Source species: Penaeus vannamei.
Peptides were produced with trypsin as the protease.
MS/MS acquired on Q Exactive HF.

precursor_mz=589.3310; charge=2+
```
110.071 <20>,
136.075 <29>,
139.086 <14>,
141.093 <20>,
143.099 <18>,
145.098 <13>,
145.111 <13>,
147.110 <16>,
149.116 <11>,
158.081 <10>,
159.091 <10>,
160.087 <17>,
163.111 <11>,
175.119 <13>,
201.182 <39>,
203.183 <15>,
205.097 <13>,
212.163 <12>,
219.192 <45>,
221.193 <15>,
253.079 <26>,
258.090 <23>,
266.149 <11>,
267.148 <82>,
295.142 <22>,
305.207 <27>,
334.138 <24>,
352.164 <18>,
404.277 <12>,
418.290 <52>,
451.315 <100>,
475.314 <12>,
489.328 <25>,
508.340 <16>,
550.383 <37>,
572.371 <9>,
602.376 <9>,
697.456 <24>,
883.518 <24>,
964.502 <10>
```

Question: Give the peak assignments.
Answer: 451.315 [y1 +K(+304.21)], 550.383 [y2 +V], 697.456 [y3 +F], 883.518 [y5 +GE], 295.142 [b2 +FF], 352.164 [b3 +G], 267.148 [a2], 334.138 [internal-FGE]

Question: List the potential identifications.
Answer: FFGEFVK(+304.21) 0.98

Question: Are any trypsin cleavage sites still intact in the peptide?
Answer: No.

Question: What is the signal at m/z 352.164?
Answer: It is b3 at m/z 352.164: the first 3 residues (FFG), charge 1+.